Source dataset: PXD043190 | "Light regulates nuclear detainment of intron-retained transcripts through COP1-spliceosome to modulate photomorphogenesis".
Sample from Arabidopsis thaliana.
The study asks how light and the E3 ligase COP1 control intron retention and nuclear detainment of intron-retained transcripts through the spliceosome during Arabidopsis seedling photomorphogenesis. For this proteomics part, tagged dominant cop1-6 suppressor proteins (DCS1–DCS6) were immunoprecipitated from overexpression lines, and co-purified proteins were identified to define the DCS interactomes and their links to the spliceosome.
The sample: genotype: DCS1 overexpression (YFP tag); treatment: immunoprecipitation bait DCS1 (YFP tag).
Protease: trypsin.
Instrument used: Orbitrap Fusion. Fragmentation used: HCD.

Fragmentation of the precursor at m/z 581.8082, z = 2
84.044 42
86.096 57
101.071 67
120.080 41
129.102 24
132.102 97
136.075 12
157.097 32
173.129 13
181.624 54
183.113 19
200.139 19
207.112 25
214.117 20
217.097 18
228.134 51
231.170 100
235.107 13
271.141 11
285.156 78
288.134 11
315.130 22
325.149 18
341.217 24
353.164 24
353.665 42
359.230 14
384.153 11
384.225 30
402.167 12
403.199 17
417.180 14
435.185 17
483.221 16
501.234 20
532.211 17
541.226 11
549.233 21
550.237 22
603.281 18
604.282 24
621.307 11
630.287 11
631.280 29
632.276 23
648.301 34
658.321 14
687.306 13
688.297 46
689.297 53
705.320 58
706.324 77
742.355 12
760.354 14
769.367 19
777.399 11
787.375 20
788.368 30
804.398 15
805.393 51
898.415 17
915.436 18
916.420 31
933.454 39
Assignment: FSAENVGVQVL, very strong
PTMs: none
Elemental formula: C52H83N13O17
Precursor error: -1.0 ppm
Bond coverage: 8 of 10
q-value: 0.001
Cleavage: one end was not made by the enzyme
Residues whose order the peaks leave open: F1-S2, A3-E4
Marked peaks: 84.044 imm E-H2O | 86.096 imm L/I | 101.071 imm Q | 120.080 imm F | 132.102 y1 | 207.112 a2 | 217.097 b2-H2O | 231.170 y2 | 235.107 b2 | 271.141 internal-NVG | 285.156 internal-GVQ | 288.134 b3-H2O | 315.130 internal-AEN | 341.217 y3-H2O | 359.230 y3 | 384.225 internal-VGVQ | 417.180 b4-H2O | 435.185 b4 | 532.211 b5-NH3 | 549.233 b5 | 630.287 b6-H2O | 631.280 b6-NH3 | 648.301 b6 | 687.306 b7-H2O | 688.297 b7-NH3 | 705.320 b7 | 787.375 b8-NH3 | 804.398 b8 | 915.436 b9-NH3